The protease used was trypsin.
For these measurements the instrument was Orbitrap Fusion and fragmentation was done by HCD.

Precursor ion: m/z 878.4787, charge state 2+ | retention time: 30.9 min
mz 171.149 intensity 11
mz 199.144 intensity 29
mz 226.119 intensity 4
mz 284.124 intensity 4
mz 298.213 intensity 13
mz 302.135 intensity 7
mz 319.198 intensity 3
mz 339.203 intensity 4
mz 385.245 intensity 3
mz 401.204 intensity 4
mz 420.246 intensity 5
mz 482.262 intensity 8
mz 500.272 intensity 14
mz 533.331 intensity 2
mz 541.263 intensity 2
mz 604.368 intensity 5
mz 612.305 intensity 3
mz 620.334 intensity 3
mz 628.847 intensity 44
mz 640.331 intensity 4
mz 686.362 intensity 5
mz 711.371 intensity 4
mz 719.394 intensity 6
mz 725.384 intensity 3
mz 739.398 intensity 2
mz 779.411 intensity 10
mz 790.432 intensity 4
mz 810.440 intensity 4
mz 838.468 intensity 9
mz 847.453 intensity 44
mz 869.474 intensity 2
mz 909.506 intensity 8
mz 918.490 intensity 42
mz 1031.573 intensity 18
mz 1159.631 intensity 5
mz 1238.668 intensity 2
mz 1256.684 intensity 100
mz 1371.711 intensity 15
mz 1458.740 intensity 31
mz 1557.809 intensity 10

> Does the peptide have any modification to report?
None.

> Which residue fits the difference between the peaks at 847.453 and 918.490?
The two peaks differ by 71.037; this matches alanine (A), residue mass 71.037.

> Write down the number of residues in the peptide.
Residue count: 18.

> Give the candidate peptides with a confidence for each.
VVVSDPQLAGADALTTAK
Reliability: firm, 99%

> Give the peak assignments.
a(2) 171.149, b(2) 199.144, internal PQ 226.119, internal VSD-H2O 284.124, b(3) 298.213, internal VSD 302.135, y(3) 319.198, internal PQL 339.203, b(4) 385.245, internal VVSD 401.204, y(4) 420.246, b(5)-H2O 482.262, b(5) 500.272, y(5) 533.331, y(6) 604.368, y(13)-NH3++ 620.334, y(13)++ 628.847, y(14)++ 686.362, y(7) 719.394, b(7) 725.384, y(16)++ 779.411, y(8) 790.432, b(8) 838.468, y(9) 847.453, precursor-H2O++ 869.474, b(9) 909.506, y(10) 918.490, y(11) 1031.573, y(12) 1159.631, y(13)-H2O 1238.668, y(13) 1256.684, y(14) 1371.711, y(15) 1458.740, y(16) 1557.809

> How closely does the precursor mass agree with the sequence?
Taking 878.4780 as the calculated m/z, the error equals +0.8 ppm.